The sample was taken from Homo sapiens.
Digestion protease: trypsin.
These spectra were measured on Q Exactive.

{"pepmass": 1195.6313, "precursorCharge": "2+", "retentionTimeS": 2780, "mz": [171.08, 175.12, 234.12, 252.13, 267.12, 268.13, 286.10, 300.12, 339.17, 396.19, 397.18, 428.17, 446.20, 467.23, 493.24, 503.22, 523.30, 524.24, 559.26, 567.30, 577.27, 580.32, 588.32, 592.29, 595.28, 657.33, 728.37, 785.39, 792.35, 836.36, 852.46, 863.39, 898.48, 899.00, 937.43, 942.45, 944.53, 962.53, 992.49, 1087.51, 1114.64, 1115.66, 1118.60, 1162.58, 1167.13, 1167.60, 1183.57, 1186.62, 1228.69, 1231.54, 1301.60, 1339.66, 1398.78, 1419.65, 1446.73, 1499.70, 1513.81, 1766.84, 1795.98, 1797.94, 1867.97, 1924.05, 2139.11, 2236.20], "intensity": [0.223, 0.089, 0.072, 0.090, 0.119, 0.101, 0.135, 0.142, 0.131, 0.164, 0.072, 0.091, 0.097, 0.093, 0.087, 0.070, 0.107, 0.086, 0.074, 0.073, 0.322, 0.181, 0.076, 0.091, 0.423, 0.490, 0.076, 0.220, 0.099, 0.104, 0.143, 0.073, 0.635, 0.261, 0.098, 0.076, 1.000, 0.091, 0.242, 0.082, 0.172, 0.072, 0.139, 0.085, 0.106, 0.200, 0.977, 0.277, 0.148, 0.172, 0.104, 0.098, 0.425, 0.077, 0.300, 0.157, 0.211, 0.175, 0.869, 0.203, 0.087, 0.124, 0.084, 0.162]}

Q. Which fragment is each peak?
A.
y1	175.12
y5	523.30
y6	580.32
y10	944.53
y12	1114.64
y13	1228.69
y15	1398.78
y16	1513.81
y19	1795.98
y19++	898.48
y21	1924.05
y21++	962.53
y24	2139.11
y25	2236.20
y25++	1118.60
y26++	1167.13
b3	252.13
b5	396.19
b6	467.23
b7	524.24
b8	595.28
b12	992.49
b14	1162.58
b17	1446.73
b22	1867.97
b3-H2O	234.12
b8-H2O	577.27
parent-H2O++	1186.62
internal PPGS	339.17

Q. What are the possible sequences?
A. GPPGSAGAPGKDGLNGLPGPIGPPGPR [99%]

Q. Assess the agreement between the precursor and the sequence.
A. The mass error is -0.9 ppm, as the calculated m/z is 1195.6324.

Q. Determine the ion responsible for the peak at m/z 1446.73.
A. m/z 1446.73: b17, the first 17 residues (GPPGSAGAPGKDGLNGL), charge 1+.